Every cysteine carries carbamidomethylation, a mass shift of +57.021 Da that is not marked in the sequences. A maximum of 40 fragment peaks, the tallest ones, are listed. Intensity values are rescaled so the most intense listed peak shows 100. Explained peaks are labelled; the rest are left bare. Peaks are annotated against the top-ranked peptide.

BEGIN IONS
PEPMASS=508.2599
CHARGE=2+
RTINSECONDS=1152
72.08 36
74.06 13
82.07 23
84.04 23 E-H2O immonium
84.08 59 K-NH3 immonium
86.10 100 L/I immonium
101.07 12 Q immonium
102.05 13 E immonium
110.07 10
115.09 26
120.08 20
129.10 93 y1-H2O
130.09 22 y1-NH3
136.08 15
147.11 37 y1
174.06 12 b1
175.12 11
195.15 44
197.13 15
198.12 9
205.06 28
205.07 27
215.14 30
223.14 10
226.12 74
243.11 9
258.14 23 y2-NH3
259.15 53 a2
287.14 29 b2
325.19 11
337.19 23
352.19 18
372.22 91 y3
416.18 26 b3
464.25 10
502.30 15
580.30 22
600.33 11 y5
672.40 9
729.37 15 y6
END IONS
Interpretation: (ac)-MLEIDPQK, fairly confident
Modifications: acetylation on the N-terminus
Calculated monoisotopic mass: 1014.5056 Da
Error: -0.3 ppm
Share of listed intensity explained: 55%
Bonds covered: 5 of 7
Protein: Acetyl-CoA acetyltransferase, mitochondrial (Acat1, Q8QZT1)
Protein positions: 363-370
Observed mass: 1014.505 Da

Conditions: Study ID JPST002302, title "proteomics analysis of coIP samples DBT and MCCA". The biological material was derived from Mus musculus. Recorded for this sample: genotype: wild type; treatment: IgG control pull-down. Protein digestion was performed with trypsin. Instrument = Q Exactive; fragmentation = HCD.